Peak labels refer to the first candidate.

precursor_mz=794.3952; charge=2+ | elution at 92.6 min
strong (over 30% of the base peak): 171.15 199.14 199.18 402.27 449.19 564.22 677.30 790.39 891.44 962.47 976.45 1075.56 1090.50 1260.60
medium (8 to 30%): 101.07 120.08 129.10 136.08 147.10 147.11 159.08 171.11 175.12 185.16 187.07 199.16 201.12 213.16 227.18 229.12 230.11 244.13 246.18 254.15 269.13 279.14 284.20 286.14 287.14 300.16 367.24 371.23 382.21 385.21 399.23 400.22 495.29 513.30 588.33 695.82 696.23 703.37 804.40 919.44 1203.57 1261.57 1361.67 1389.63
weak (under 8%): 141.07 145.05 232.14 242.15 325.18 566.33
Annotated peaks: 175.12 -> y1 +R | 232.14 -> y2 +G | 449.19 -> y4 +GC[Carbamidomethyl] | 564.22 -> y5 +D | 677.30 -> y6 +L | 790.39 -> y7 +L | 976.45 -> y9 +GE | 1090.50 -> y10 +N | 1203.57 -> y11 +L | 1260.60 -> y12 +G | 1389.63 -> y13 +E | 199.14 -> b2 +VV | 385.21 -> b4 +EG | 171.15 -> a2 | 159.08 -> int. EG-CO | 171.11 -> int. GL | 187.07 -> int. EG | 199.18 -> int. LL-CO | 201.12 -> int. VE-CO | 227.18 -> int. LL | 229.12 -> int. VE | 286.14 -> int. VEG | 300.16 -> int. EGL | 399.23 -> int. VEGL
Interpretation: VVEGLNGELLDGC[Carbamidomethyl]GR, secure
Chemical formula: C65H110N20O24S
Precursor error: +2.3 ppm
Matched intensity: 54%
Protein's organism: Chlamydomonas reinhardtii
Precursor neutral mass: 1586.776 Da
Residues the ladder does not order: G7-E8, G12-C13

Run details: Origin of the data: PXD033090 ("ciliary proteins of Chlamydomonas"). The sample was sourced from Chlamydomonas reinhardtii. Recorded for this sample: strain: 21gr (CC-1690, mt+); genotype: wild type; material: cilia. Proteolysis: trypsin. Spectra were recorded on Q Exactive HF using HCD fragmentation.